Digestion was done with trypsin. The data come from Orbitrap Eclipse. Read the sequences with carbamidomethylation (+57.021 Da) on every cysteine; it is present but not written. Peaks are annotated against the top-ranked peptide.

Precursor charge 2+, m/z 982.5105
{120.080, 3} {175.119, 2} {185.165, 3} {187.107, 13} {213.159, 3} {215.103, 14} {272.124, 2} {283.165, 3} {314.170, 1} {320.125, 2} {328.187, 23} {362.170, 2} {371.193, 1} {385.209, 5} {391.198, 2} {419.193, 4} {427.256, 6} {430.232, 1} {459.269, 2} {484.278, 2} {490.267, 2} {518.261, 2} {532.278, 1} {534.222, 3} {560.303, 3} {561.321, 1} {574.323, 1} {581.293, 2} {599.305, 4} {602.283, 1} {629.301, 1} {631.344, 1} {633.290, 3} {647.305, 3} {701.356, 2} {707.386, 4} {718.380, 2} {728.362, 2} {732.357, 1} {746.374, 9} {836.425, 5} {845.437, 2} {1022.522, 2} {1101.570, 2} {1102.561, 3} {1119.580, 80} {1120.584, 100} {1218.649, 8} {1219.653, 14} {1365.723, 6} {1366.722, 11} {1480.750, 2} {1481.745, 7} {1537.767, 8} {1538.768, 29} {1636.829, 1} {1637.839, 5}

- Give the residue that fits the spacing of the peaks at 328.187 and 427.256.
  Spacing 99.069 -> valine (V), residue mass 99.068.

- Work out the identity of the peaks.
  y1 175.119; y4 459.269; y6 707.386; y7 836.425; y9 1022.522; y10 1119.580; y10++ 560.303; y11 1218.649; y12 1365.723; y13 1480.750; y14 1537.767; y15 1636.829; b2 215.103; b3 328.187; b4 427.256; b5 484.278; b6 599.305; b7 746.374; b8 845.437; y10-H2O 1101.570; y10-NH3 1102.561; y13-NH3++ 732.357; b6-H2O 581.293; b7-H2O 728.362; a2 187.107; a7 718.380; internal VL-CO 185.165; internal VL 213.159; internal VGD 272.124; internal GDF 320.125; internal DFV 362.170; internal LVGD 385.209; internal VGDF 419.193; Imm-F 120.080; y10 iso1 1120.584

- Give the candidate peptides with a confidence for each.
  - DVLVGDFVPSVEFTGNIR - confident, 99%

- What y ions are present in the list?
  y1, y4, y6, y7, y9, y10, y11, y12, y13, y14 and y15.

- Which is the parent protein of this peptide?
  Uncharacterized protein (KIW84_057316, A0A9D5ANP0, Pisum sativum), residues 121 to 138.

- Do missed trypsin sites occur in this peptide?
  Zero missed sites.

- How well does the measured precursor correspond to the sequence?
  The deviation from the calculated m/z of 982.5098 is +0.7 ppm.